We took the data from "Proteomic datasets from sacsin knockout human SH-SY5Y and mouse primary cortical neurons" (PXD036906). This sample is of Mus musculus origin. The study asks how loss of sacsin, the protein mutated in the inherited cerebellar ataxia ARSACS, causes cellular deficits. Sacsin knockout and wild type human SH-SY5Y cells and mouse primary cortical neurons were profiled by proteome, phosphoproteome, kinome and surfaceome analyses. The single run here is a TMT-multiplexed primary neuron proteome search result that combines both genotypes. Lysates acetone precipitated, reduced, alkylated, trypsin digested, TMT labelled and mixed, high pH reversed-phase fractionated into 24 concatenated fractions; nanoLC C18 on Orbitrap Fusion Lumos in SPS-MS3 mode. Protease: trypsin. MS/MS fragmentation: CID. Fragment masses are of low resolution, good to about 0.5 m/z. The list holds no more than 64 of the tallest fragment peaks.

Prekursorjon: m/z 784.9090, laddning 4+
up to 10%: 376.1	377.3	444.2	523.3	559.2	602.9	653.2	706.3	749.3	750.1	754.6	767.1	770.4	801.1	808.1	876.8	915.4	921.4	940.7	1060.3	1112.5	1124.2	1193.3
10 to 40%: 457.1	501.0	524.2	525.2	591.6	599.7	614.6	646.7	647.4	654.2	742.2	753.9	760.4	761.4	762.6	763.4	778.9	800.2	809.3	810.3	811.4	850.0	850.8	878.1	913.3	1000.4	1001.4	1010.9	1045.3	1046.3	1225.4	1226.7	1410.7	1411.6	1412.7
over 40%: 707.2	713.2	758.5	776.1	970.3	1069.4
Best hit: (tmt)-VDAVADLSPTPSPAGIPHGPQAAGNHFQR
Probability: 0.90
Modifications: a TMT 6/10/11-plex tag on the N-terminus
Chemical formula: C135[13C]4H215N40[15N]O42
Calculated monoisotopic mass: 3135.6053 Da
Mass error: +0.5 ppm
Share of listed intensity explained: 53%
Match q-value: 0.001
From protein: AT-rich interactive domain-containing protein 2 (Arid2, E9Q7E2)
Protein positions: 624-652
Protein's organism: Mus musculus
Neutral mass: 3135.607 Da
Labelled peaks: y6 (758.5), y17(2+) (878.1), y18(2+) (921.4), y19(2+) (970.3), y21(2+) (1069.4), y21(3+) (713.2), y22(2+) (1112.5), y22(3+) (742.2), y24(2+) (1226.7), b2 (444.2), b6 (800.2), b7 (913.3), b8 (1000.4), b14(2+) (776.1), y21-H2O(3+) (707.2), b6 13C (801.1), b8 13C (1001.4)